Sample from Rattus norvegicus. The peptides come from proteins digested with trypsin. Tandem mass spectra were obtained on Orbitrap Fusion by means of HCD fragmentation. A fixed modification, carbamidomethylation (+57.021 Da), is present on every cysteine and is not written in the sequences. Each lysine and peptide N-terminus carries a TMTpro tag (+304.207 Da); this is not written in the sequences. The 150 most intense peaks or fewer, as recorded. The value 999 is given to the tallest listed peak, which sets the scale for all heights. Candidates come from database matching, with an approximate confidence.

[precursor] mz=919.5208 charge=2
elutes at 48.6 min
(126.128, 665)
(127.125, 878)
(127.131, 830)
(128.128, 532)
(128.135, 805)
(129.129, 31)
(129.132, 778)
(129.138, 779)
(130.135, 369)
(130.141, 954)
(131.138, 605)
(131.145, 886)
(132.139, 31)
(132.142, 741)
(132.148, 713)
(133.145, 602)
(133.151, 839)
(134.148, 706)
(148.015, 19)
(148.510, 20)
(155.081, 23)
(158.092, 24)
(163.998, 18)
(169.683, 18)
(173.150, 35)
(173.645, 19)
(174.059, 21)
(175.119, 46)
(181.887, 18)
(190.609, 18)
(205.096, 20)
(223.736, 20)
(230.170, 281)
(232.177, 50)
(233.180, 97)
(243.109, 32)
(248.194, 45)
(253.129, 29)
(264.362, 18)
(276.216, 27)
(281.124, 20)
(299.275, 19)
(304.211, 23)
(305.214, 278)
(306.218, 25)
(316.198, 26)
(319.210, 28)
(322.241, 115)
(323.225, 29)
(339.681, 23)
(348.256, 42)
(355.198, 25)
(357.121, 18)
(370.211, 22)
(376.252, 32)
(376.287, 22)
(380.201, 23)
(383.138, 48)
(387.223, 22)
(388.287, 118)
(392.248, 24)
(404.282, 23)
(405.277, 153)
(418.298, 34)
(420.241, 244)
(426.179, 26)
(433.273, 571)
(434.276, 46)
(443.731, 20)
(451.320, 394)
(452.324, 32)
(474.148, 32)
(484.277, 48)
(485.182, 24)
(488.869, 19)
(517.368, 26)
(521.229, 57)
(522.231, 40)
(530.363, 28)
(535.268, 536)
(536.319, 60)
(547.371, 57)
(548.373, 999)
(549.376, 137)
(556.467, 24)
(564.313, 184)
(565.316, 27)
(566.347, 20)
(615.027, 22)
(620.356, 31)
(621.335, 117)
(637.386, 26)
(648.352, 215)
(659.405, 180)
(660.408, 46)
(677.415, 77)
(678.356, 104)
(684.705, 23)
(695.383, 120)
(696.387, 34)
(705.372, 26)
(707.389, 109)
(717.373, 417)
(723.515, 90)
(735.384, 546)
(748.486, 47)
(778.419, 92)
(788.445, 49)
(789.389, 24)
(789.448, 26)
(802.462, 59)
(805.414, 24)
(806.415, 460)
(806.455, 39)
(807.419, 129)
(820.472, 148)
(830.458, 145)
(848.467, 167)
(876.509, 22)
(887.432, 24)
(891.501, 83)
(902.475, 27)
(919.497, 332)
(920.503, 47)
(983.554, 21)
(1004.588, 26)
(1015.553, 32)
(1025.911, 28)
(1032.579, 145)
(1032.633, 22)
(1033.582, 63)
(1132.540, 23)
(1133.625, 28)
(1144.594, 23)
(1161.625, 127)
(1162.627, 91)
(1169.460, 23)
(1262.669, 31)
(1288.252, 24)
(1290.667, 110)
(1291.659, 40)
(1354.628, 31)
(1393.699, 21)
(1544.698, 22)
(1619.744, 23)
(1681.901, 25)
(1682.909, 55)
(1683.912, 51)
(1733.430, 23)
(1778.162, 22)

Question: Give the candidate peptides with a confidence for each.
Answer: {"QMGGQLLEEPK": 0.99}

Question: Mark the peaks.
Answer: 126.128: tag reporter | 127.125: tag reporter | 127.131: tag reporter | 128.128: tag reporter | 128.135: tag reporter | 129.129: tag reporter | 129.132: tag reporter | 129.138: tag reporter | 130.135: tag reporter | 130.141: tag reporter | 131.138: tag reporter | 131.145: tag reporter | 132.139: tag reporter | 132.142: tag reporter | 132.148: tag reporter | 133.145: tag reporter | 133.151: tag reporter | 134.148: tag reporter | 243.109: internal-GGQ | 305.214: cleaved tag | 306.218: cleaved tag 13C | 405.277: a1 | 433.273: b1 | 434.276: b1 13C | 451.320: y1 | 452.324: y1 13C | 484.277: internal-QLLE | 530.363: y2-H2O | 536.319: a2 | 548.373: y2 | 549.376: y2 13C | 564.313: b2 | 565.316: b2 13C | 621.335: b3 | 659.405: y3-H2O | 660.408: y3-H2O 13C | 677.415: y3 | 678.356: b4 | 778.419: a5 | 788.445: y4-H2O | 789.389: b5-NH3 | 789.448: y4-H2O 13C | 806.415: b5 | 806.455: y4 | 807.419: b5 13C | 902.475: b6-NH3 | 1004.588: a7 | 1015.553: b7-NH3 | 1032.579: b7 | 1032.633: y6 | 1033.582: b7 13C | 1133.625: a8 | 1144.594: b8-NH3 | 1161.625: b8 | 1162.627: b8 13C | 1262.669: a9 | 1290.667: b9

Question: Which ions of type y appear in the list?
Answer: y1, y2, y3, y4 and y6.